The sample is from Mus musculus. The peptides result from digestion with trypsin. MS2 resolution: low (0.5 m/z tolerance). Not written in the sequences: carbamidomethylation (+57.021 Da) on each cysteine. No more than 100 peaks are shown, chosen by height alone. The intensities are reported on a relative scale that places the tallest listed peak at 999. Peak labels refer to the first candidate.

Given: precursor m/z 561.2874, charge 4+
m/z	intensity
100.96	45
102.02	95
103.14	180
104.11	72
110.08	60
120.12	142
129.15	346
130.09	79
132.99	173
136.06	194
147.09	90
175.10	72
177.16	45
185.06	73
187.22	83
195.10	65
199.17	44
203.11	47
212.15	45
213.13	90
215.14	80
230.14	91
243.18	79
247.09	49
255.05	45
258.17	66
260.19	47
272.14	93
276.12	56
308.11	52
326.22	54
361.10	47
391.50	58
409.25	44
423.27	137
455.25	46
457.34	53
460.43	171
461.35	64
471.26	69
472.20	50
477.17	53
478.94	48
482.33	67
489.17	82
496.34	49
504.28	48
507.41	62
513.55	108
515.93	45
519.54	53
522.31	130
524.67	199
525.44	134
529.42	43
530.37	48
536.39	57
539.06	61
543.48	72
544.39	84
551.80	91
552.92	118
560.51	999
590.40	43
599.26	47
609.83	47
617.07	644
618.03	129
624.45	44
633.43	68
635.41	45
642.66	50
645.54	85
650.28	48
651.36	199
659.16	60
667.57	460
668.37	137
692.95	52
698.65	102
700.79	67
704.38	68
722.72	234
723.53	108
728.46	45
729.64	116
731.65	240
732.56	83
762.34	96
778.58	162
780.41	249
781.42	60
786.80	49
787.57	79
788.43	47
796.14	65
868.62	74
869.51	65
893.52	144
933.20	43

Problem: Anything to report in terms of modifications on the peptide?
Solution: No modifications to list.

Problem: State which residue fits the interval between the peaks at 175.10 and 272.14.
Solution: Difference 97.04, in line with proline (P) (residue mass 97.05).

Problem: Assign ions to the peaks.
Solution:
y(1) +R 175.10
y(2) +P 272.14
y(4) +YT 536.39
y(7)^2 +LNR 460.43
y(8)^2 +E 524.67
y(10)^2 +LA 617.07
y(11)^2 +T 667.57
y(12)^2 +Q 731.65
y(13)^2 +E 796.14
b(2) +MK 260.19
b(3) +T 361.10
b(4) +Q 489.17
b(7)^2 +YEQ 455.25
y(2)-NH3 255.05
b(4)-H2O 471.26
Y immonium 136.06

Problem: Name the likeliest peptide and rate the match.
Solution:
* MKTQYEQTLAELNRYTPR (almost certain, 99%)

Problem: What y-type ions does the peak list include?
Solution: y1, y2, y4, y7, y8, y10, y11, y12 and y13.

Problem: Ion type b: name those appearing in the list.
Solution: b2, b3, b4 and b7.

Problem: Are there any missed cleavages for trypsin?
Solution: 2 in total, after K2 and R14.